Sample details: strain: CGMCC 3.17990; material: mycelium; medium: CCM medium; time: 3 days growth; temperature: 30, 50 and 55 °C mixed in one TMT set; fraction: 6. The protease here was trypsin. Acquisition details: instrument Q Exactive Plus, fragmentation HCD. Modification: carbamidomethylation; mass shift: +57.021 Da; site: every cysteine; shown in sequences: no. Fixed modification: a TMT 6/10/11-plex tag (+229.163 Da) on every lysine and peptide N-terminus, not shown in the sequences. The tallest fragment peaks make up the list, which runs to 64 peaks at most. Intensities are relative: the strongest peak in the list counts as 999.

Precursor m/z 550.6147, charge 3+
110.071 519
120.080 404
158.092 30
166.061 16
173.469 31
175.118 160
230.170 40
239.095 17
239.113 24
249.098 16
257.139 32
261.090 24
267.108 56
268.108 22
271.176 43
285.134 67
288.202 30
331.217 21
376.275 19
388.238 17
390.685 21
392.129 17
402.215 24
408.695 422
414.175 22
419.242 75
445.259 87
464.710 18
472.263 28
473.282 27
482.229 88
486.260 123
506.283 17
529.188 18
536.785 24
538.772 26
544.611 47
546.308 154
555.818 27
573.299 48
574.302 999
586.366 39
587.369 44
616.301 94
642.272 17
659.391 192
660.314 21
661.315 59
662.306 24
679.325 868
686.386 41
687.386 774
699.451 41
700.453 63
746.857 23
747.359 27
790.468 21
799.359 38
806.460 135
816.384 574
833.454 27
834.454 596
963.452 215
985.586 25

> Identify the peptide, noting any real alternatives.
TGGEIFHEMMLR
Posterior probability: 0.99
Not ruled out: none close

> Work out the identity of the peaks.
110.071 is Imm-H | 120.080 is Imm-F | 158.092 is y(1)-NH3+ | 175.118 is y(1)+ | 230.170 is whole tag | 239.113 is HE-CO internal | 249.098 is HE-H2O internal | 257.139 is FH-CO internal | 261.090 is EM internal | 267.108 is HE internal | 271.176 is y(2)-NH3+ | 285.134 is FH internal | 288.202 is y(2)+ | 331.217 is b(1)+ | 388.238 is b(2)+ | 392.129 is EMM internal | 402.215 is y(3)-NH3+ | 408.695 is y(6)++ | 414.175 is FHE internal | 419.242 is y(3)+ | 445.259 is b(3)+ | 482.229 is y(7)++ | 486.260 is b(7)++ | 529.188 is HEMM internal | 538.772 is y(8)++ | 544.611 is precursor-H2O+++ | 546.308 is a(4)+ | 574.302 is b(4)+ | 616.301 is b(9)++ | 659.391 is a(5)+ | 660.314 is y(11)++ | 661.315 is y(5)-H2O+ | 679.325 is y(5)+ | 687.386 is b(5)+ | 799.359 is y(6)-NH3+ | 806.460 is a(6)+ | 816.384 is y(6)+ | 834.454 is b(6)+ | 963.452 is y(7)+

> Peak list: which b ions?
b1, b2, b3, b4, b5, b6, b7 and b9.